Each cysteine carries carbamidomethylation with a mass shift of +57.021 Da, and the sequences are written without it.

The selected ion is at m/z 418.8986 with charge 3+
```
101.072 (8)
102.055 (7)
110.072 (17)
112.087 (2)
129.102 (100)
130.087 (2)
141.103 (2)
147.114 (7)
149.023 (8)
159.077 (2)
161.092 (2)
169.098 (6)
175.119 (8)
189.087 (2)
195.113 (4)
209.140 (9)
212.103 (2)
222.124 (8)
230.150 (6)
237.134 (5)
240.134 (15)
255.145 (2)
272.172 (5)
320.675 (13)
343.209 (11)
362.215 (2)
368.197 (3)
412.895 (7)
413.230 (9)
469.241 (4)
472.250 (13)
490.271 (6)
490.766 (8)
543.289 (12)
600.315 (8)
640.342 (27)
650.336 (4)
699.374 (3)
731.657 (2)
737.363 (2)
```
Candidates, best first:
  EKQTKPAEAPR - 99%
Modified residues: none
Elemental formula: C53H91N17O18
Monoisotopic mass: 1253.6728 Da
Precursor mass error: +0.9 ppm
Explained intensity: 48%
Source protein: Protein RRP5 homolog (PDCD11, Q14690)
Location: 1520-1530
Species: Homo sapiens
Residues the ladder does not order: E1-K5
Assigned peaks:
101.072: imm. Q
102.055: a1
112.087: imm. R-NH3
141.103: int. PA-CO
169.098: int. PA
175.119: y1
230.150: a2
240.134: b2-H2O
255.145: y2-NH3
272.172: y2
320.675: y6²⁺
343.209: y3
368.197: b3-H2O
412.895: p-H2O³⁺
413.230: p-H2O³⁺ M+1
469.241: b4-H2O
472.250: y4
490.271: y9-H2O²⁺
490.766: y9-NH3²⁺
543.289: y5
640.342: y6

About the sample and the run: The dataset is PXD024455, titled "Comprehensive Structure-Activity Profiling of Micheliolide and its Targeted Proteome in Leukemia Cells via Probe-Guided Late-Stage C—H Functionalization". The sample under study is from Homo sapiens. Recorded for this sample: strain: M9-ENL1; material: cell lysate; extract: neutravidin pull-down with biotinylated micheliolide probe. Protease for the digest: trypsin. Spectra were acquired by HCD fragmentation; the instrument was Q Exactive Plus.